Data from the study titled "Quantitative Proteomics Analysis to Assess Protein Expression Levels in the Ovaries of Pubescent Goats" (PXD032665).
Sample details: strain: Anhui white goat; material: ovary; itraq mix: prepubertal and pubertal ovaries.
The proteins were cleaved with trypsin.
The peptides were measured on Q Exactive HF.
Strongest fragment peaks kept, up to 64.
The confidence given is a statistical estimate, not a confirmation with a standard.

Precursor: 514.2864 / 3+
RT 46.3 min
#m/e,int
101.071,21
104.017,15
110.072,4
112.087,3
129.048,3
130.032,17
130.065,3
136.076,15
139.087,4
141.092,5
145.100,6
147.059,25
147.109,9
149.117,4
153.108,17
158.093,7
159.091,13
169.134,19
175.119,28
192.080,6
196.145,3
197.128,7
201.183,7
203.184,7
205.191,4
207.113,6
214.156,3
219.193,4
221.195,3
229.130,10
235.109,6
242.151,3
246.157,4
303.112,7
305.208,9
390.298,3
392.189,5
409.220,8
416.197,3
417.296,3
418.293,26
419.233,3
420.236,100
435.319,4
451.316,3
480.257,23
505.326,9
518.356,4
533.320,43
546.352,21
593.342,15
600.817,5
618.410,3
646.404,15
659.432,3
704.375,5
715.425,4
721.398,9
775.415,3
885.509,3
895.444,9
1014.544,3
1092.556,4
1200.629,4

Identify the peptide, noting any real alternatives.
[+304.2054]-DIIC[+71.0371]QIAYAR
Assignment confidence: 90%

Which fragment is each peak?
b1 = 420.236, b2 = 533.320, y1 = 175.119, y4 = 480.257, Imm-Q = 101.071, b3 = 646.404, Imm-Y = 136.076, y5 = 593.342, y2-NH3 = 229.130, a2 = 505.326, y7 = 895.444, y6 = 721.398, y3 = 409.220, y1-NH3 = 158.093, C[+71.0371]Q internal = 303.112, AY-CO internal = 207.113, AY internal = 235.109, y3-NH3 = 392.189, y6-NH3 = 704.375, y2 = 246.157, QI-CO internal = 214.156, Imm-R-NH3 = 112.087, a3 = 618.410, IC[+71.0371]Q internal = 416.197, QI internal = 242.151

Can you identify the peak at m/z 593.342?
m/z 593.342 corresponds to y5, i.e. the last 5 residues (IAYAR), charge 1+.